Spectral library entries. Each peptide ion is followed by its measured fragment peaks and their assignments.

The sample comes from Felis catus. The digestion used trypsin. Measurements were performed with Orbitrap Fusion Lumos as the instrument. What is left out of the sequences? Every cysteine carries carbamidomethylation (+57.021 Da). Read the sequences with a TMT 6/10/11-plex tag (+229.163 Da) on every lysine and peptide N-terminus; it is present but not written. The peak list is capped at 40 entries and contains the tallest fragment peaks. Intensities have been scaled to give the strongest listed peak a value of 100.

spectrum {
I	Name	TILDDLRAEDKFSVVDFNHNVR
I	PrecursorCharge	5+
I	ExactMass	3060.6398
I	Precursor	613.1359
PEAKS
787.441	100 (b5)
759.423	88 (b16 3+)
745.415	62
120.081	41 (immonium F)
655.035	36 (b13 3+)
525.290	35 (y4)
388.231	31 (y3)
178.212	29
230.170	27 (tag ion)
678.727	27
639.332	26 (y5)
688.057	26 (b14 3+)
569.560	24
686.371	24 (b10 2+)
901.428	23 (y7)
385.191	23 (y6-NH3 2+)
110.071	22 (immonium H)
588.833	21
672.413	21 (b4)
263.149	19 (y4 2+)
585.365	17
846.460	17 (b18 3+)
577.002	16 (b11 3+)
393.705	15 (y6 2+)
444.301	15 (b2)
638.367	14
175.119	14 (y1)
585.299	14
565.305	14
609.732	13 (p-NH3 5+)
624.369	13
376.276	13
303.143	13
802.931	13
645.706	13
786.406	12 (y6)
626.025	12 (b12 3+)
565.554	12
649.034	12
814.121	12
}
Confidence: 0.99

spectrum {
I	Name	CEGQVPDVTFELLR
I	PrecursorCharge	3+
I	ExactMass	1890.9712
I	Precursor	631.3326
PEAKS
704.324	100 (b4)
1090.597	42 (y9 isotope)
1089.594	41 (y9)
676.329	34 (a4)
213.087	31 (int(PD))
576.266	29 (b3)
593.292	29
877.514	25 (y7)
778.446	25 (y6)
992.542	21 (y8)
803.392	21 (b5)
519.244	20 (b2)
677.399	18 (y5)
390.202	15 (b1)
120.081	14 (immonium F)
230.170	14 (tag ion)
175.119	12 (y1)
775.398	10 (a5)
401.288	9 (y3)
185.092	9 (int(PD-CO))
178.212	9
312.156	9 (int(VPD))
530.330	6 (y4)
491.250	6 (a2)
288.637	5
248.181	5
221.129	5 (int(TF-CO))
1015.472	4 (b7)
271.177	4 (y2-NH3)
362.206	4 (a1)
376.276	4
378.167	4 (int(TFE))
288.204	4 (y2)
395.193	4
249.124	3 (int(TF))
277.119	3 (int(FE))
491.304	3
1072.577	3 (y9-NH3)
284.161	3
815.800	3
}
Confidence: 0.99